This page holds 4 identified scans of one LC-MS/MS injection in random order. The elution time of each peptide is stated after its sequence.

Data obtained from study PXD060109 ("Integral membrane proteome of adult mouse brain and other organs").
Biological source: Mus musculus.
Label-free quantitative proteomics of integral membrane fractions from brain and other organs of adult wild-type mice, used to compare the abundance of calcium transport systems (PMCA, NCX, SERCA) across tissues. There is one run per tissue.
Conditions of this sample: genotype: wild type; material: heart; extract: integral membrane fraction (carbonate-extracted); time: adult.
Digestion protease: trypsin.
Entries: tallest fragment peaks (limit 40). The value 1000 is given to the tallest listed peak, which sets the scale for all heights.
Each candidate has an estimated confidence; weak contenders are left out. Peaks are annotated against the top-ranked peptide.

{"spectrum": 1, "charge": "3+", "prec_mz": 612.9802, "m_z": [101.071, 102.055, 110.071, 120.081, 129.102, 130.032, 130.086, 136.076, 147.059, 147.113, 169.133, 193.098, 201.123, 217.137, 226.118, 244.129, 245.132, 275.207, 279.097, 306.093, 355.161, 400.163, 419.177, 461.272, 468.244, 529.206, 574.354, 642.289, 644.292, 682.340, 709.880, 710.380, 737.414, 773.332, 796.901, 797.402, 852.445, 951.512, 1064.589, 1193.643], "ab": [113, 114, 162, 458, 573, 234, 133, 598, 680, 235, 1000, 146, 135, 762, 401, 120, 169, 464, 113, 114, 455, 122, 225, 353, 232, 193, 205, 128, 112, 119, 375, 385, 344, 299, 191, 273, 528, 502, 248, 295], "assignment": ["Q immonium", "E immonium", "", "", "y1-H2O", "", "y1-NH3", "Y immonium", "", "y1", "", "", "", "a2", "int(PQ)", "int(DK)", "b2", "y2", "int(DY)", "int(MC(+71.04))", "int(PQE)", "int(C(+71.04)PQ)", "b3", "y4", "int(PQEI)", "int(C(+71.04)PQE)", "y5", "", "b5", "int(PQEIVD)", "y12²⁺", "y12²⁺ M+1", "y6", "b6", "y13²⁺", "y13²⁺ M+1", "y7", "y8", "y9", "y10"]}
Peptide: LMC(+71.04)PQEIVDYIADKK
Probability: 0.90
Recorded at 127.6 min

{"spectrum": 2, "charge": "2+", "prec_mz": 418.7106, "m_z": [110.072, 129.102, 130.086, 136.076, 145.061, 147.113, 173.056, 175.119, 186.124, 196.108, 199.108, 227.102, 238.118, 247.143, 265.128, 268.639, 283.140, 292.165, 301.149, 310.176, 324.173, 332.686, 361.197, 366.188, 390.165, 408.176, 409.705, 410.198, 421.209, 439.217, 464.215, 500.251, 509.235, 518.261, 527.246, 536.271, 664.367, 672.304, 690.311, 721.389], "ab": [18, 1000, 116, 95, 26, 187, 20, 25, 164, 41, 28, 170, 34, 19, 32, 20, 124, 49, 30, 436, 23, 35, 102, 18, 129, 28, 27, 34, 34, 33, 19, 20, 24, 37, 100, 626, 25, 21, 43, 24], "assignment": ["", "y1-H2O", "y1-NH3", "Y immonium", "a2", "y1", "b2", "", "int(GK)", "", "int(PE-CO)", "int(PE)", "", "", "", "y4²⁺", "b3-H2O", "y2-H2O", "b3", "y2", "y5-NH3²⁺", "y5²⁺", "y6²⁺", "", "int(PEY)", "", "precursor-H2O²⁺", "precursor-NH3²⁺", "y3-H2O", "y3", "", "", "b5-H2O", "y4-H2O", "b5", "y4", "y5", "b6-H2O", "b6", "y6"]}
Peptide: DGKPEYK
Probability: 0.99
Recorded at 36.4 min

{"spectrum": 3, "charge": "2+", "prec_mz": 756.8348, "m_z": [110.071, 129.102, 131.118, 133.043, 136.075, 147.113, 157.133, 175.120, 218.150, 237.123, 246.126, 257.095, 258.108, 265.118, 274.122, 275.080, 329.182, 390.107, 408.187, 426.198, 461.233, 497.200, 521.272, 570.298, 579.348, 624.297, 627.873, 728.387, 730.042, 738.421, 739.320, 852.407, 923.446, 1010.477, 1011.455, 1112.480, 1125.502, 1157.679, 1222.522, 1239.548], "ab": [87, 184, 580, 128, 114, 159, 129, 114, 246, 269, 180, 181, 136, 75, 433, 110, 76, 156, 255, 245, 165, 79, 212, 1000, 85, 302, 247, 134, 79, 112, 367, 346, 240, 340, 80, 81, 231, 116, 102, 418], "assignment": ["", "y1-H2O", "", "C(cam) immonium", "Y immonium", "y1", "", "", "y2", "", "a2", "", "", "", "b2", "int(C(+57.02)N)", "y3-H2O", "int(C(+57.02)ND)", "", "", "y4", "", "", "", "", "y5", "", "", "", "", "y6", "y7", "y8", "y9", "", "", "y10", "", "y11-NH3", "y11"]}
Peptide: LC(+57.02)NDSALDYNEAK
Probability: 0.99
Recorded at 57.6 min

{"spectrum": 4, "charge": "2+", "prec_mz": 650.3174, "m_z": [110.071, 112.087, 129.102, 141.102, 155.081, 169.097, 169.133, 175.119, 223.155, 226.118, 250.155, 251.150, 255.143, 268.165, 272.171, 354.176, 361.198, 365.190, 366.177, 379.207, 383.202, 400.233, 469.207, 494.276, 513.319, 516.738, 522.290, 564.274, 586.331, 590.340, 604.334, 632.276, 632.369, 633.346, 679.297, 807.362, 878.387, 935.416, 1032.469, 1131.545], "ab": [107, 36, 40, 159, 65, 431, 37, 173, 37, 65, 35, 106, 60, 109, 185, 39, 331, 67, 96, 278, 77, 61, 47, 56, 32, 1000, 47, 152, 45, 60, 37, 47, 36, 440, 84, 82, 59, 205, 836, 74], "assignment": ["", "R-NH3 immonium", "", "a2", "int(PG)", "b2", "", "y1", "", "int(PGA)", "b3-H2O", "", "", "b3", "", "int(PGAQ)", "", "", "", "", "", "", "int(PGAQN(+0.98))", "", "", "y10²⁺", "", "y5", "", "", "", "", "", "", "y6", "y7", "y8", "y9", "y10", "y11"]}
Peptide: APVPGAQN(+0.98)SSQSR
Probability: 0.98
Recorded at 29.3 min